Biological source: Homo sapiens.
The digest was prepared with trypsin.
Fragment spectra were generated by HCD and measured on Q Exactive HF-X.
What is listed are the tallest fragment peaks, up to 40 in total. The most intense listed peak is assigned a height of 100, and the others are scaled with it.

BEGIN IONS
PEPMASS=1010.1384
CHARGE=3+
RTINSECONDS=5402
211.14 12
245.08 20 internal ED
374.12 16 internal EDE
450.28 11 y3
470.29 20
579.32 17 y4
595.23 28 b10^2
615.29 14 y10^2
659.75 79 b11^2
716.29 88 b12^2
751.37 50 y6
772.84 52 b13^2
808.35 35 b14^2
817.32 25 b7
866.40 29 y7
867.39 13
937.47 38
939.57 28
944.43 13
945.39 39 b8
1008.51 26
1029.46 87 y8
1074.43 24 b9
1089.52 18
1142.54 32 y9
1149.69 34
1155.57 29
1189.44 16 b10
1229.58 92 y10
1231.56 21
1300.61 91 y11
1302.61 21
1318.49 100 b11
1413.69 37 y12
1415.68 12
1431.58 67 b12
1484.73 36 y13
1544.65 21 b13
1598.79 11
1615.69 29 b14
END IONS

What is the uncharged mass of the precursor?
3027.393 Da, i.e. (m/z − 1.00728) × 3.

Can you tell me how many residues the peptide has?
The peptide has 26 residues.

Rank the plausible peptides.
(ac)-SSEDREAQEDELLALASIYDGDEFRK
Probability: 99%

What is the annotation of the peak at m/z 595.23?
m/z 595.23: b10^2, the first 10 residues (SSEDREAQED), charge 2+.